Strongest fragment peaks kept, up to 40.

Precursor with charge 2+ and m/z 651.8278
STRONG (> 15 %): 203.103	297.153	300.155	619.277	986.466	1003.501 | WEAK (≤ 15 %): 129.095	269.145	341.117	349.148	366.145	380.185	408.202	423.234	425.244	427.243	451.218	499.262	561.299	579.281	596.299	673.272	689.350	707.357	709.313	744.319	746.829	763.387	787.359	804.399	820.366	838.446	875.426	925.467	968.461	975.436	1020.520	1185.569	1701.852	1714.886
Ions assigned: 203.103 y2; 300.155 y3; 499.262 y5; 596.299 y6; 1020.520 y11; 380.185 b5; 451.218 b6; 579.281 b8; 707.357 b9; 804.399 b10; 875.426 b11; 1003.501 b12; 561.299 b8-H2O; 689.350 b9-H2O; 787.359 b10-NH3; 986.466 b12-NH3; 423.234 a6; 297.153 int. AQP
Likeliest peptide: GPGAPAGAQPAQPPS, 99%
Chemical formula: C56H87N17O19
Calculated mass: 1301.6364 Da
Mass error: +3.6 ppm
Intensity explained: 67%
Bond coverage: 9 of 14
From protein: Mothers against decapentaplegic homolog 7 (SMAD7, O15105)
Residues: 137-151
Organism: Homo sapiens
Residues the ladder does not order: G1-A4, G7-A8, P14-S15

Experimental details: Species of origin: Homo sapiens. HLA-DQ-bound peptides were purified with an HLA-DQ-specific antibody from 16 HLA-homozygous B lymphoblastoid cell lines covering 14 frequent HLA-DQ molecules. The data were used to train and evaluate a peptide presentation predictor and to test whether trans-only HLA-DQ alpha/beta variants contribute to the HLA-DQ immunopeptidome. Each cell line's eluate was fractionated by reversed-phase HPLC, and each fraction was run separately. Protease digestion: not performed. Acquisition was done on TripleTOF 5600.